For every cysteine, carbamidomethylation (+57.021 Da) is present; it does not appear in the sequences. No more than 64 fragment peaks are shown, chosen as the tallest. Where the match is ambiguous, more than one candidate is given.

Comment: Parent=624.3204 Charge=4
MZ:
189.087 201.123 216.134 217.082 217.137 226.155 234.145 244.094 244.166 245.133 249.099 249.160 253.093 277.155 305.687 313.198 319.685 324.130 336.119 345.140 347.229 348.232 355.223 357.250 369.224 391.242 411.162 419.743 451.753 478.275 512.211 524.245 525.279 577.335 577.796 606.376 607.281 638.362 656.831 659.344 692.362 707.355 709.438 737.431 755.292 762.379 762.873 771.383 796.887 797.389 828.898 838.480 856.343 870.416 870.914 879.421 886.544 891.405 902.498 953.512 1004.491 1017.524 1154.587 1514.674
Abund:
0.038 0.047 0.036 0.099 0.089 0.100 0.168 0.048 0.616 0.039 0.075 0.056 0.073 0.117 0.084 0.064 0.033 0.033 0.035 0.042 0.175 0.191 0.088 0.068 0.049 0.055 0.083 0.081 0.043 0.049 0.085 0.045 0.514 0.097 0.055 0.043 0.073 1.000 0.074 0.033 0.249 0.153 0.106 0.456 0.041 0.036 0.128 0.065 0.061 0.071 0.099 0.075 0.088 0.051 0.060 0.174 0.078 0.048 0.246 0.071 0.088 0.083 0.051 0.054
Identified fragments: y2 +PK at 244.166, y3 +L at 357.250, y5 +GY at 577.335, y6 +N[Deamidated] at 692.362, y8 +PL at 902.498, y8++ at 451.753, y9 +D at 1017.524, y10 +H at 1154.587, y10++ at 577.796, y12++ +SA at 656.831, y13++ +T at 707.355, y14++ +Q at 771.383, y15++ +D at 828.898, y16++ +T at 879.421, b3 +GVR at 313.198, b5 +PD at 525.279, b6 +L at 638.362, b6++ at 319.685, b7 +V at 737.431, b8 +T at 838.480, b8++ at 419.743, b9 +D at 953.512, b15++ at 796.887, y2-H2O at 226.155, y14-H2O++ at 762.379, y14-NH3++ at 762.873, y16-H2O++ at 870.416, y16-NH3++ at 870.914, a7 at 709.438, int TS at 189.087, int VT at 201.123, int TD at 217.082, int DQ at 244.094, int YL-CO at 249.160, int HD at 253.093, int YL at 277.155, int AHD at 324.130, int N[Deamidated]GY at 336.119, int TDQ at 345.140, int SAHD at 411.162, int PLN[Deamidated]GYL at 659.344, b15++ isotope at 797.389
Peptide candidates:
* GVRPDLVTDQTSAHDPLN[Deamidated]GYLPK	0.99
Modified residues: deamidation on N18; Elemental formula: C109H172N30O37; Monoisotopic mass: 2493.2500 Da; Precursor error: +1.0 ppm; Intensity explained: 77%; Bonds covered: 15 of 22; Measured neutral mass: 2493.252 Da

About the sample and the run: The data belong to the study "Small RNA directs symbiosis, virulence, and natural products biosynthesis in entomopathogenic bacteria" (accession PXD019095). Species of origin: Photorhabdus laumondii. The proteins had been digested by trypsin. These spectra were measured on Q Exactive.